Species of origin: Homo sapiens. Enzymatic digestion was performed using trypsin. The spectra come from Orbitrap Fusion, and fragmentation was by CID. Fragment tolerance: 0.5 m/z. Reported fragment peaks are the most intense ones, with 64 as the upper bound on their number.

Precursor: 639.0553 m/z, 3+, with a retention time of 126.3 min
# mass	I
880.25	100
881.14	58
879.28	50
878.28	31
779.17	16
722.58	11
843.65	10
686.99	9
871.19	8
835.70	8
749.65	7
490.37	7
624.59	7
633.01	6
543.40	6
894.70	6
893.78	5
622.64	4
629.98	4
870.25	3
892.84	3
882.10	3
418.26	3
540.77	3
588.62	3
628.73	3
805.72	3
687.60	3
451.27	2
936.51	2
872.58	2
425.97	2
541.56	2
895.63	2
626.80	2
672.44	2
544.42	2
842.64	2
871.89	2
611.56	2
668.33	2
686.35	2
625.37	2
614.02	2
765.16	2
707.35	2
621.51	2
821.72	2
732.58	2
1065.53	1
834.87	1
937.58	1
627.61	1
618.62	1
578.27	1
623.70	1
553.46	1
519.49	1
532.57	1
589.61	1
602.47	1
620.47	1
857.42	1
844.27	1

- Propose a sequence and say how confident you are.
  (tmtpro)-LK(tmtpro)ETYEALLAR, 99%

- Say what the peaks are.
  y5 = 543.40, y6 = 672.44, y8 = 936.51, y10^2 = 749.65, b2^2 = 425.97, b3^2 = 490.37, b5^2 = 622.64, b6^2 = 686.99, b7^2 = 722.58, b8^2 = 779.17, b10^2 = 871.19, y5 isotope = 544.42, y8 isotope = 937.58

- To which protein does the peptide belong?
  Structural maintenance of chromosomes protein 2 (SMC2, O95347), residues 492 to 502.

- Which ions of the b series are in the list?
  b2, b3, b5, b6, b7, b8 and b10.

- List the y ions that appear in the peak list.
  y5, y6, y8 and y10.